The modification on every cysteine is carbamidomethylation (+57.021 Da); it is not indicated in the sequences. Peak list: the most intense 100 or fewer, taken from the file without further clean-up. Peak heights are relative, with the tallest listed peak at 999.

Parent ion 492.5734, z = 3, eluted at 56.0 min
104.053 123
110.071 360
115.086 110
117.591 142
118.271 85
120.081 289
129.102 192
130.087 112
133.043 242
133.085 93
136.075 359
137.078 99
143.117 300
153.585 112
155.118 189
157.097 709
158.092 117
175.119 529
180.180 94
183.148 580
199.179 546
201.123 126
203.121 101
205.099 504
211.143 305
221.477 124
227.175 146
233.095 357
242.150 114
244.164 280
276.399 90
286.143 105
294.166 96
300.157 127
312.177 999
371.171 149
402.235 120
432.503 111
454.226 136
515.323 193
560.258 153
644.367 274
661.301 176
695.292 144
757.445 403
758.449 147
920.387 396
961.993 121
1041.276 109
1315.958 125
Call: TMLPLCVAYDHR
Probability correct: 90%
Alternatives: n/a
Elemental formula: C64H102N18O18S2; Calculated monoisotopic mass: 1474.7061 Da; Precursor error: -5.2 ppm; Share of listed intensity explained: 35%; Backbone bonds with an ion: 4 of 11; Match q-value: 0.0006; Source protein: Dihydrolipoamide acetyltransferase component of pyruvate dehydrogenase complex (aceF, A0A0K2GHK3); Residues: 404-415; Organism: Nitrospira moscoviensis; Residues the ladder does not order: T1-M2, L3-V7, A8-D10
Fragment ions:
y1	175.12
y2	312.18
y5	661.30
b2	233.10
y1-17	158.09
y2-18	294.17
a2	205.10
int(PLC)	371.17
Imm-M	104.05
Imm-H	110.07
Imm-C(cam)	133.04
Imm-Y	136.08
Imm-Y+i	137.08

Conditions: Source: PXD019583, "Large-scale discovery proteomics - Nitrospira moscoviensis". The analysed material came from Nitrospira moscoviensis. Sample conditions: run type: fraction series; strain: M-1; genome: NZ_CP011801.1; material: cells; medium: NOB mineral salts medium with nitrite; setting: membrane bioreactor, steady state; extract: soluble protein fraction, high pH reversed-phase fractionated; fraction: high pH fraction 5. Cleaved with trypsin. The experiment used Q Exactive as its mass spectrometer.